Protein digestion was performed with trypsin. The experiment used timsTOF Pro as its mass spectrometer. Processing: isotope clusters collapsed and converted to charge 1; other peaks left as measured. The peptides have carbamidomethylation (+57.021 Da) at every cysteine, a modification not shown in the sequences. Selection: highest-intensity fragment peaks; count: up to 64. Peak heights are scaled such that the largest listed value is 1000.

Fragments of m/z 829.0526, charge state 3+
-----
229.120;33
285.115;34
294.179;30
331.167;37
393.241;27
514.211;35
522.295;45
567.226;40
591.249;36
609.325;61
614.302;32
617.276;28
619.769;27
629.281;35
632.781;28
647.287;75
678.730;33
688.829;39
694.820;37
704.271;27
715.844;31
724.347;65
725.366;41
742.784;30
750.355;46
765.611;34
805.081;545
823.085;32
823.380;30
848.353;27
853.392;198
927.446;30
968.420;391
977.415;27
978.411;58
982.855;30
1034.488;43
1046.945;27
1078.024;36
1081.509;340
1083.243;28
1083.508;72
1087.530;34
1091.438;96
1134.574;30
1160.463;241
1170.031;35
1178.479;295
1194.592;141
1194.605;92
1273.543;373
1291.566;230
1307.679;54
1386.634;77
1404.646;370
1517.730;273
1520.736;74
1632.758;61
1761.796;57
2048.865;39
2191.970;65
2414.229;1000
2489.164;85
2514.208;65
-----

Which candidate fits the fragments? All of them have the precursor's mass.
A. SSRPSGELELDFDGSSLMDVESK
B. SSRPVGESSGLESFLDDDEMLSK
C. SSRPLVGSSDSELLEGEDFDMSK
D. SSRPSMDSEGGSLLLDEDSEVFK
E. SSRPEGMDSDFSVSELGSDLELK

It's D: SSRPSMDSEGGSLLLDEDSEVFK. Matched fragment ions of the b and y series: 2 for A, 2 for B, 2 for C, 22 for D and 2 for E.

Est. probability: 99%
Peak assignments:
  229.120 int LD
  294.179 y2
  331.167 b3
  522.295 y4
  609.325 y5
  629.281 b6-NH3
  724.347 y6
  750.355 b15-H2O++
  823.380 parent-NH3+++
  848.353 b8
  853.392 y7
  968.420 y8
  977.415 b9
  1046.945 b20++
  1081.509 y9
  1091.438 b11
  1160.463 b12-H2O
  1170.031 b22++
  1178.479 b12
  1194.592 y10
  1273.543 b13-H2O
  1291.566 b13
  1307.679 y11
  1386.634 b14-H2O
  1404.646 b14
  1517.730 b15
  1632.758 b16
  1761.796 b17
  2191.970 b21